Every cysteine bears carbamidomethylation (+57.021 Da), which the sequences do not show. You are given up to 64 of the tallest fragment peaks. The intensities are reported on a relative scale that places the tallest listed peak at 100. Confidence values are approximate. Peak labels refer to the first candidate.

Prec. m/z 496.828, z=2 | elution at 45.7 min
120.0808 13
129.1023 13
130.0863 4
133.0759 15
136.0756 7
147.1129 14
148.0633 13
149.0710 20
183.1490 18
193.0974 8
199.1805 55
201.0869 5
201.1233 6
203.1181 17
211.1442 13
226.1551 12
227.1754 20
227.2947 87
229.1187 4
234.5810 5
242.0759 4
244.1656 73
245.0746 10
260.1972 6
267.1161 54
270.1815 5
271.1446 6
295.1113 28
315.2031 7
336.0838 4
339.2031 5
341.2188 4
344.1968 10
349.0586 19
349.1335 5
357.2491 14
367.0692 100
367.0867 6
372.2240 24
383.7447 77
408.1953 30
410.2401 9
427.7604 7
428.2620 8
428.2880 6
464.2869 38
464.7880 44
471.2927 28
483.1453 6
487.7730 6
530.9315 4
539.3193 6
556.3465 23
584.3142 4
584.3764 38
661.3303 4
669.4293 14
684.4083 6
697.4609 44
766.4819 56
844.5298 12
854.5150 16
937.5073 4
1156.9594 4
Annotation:
| m/z | ion |
|---|---|
| 383.7447 | y7²⁺ |
| 766.4819 | y7 |
| 199.1805 | a2 |
| 556.3465 | y5 |
| 227.1754 | b2 |
| 357.2491 | y3 |
| 669.4293 | y6 |
| 147.1129 | y1 |
| 129.1023 | y1-H2O |
| 410.2401 | internal PLQA |
| 260.1972 | y2 |
| 428.2880 | y4 |
| 539.3193 | y5-NH3 |
| 339.2031 | internal PLQ |
| 130.0863 | y1-NH3 |
Peptide matches: {"LIPLQAPLK": 0.99}
Modifications: none
Chemical formula: C48H85N11O11
Calculated mass: 991.6430 Da
Intensity explained: 26%
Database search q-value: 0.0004
Specificity: one end was not made by the enzyme
Residues the ladder does not order: none

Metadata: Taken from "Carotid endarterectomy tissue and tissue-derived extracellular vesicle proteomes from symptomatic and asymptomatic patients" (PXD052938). Biological source: Homo sapiens. Proteins were proteolysed with trypsin. MS instrument: Orbitrap Exploris 480 | fragmentation: HCD.